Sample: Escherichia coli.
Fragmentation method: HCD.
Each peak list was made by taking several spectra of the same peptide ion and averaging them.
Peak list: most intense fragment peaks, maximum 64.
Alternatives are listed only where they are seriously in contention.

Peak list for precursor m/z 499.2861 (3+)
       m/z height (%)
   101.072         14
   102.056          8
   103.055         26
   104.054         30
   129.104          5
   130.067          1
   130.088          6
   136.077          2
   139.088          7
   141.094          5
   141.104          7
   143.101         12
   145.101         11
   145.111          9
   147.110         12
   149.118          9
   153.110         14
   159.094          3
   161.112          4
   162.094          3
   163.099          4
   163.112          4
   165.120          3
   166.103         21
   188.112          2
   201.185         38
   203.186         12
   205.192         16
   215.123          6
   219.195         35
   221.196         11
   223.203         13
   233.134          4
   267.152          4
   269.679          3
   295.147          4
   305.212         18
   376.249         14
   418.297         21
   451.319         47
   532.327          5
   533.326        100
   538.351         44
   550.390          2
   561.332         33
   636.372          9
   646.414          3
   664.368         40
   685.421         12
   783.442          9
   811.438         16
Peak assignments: 451.32 y1; 538.35 y2; 269.68 y2++; 685.42 y3; 418.30 b1; 533.33 b2; 664.37 b3; 811.44 b4; 636.37 a3; 783.44 a4; 267.15 internal-FF-CO; 295.15 internal-FF; 104.05 immonium M; 305.21 intact tag
Top hit: [iTRAQ8plex]-LDMFFSK[iTRAQ8plex] (almost certain, 99%)
Modifications: an iTRAQ 8-plex tag on the N-terminus and an iTRAQ 8-plex tag on K7
Molecular formula: C56[13C]14H110N14[15N]2O17S
Monoisotopic mass: 1494.8366 Da
Backbone bonds with an ion: 6 of 6
Source protein: Cyclopropane-fatty-acyl-phospholipid synthase (cfa, P0A9H7)
Protein positions: 72-78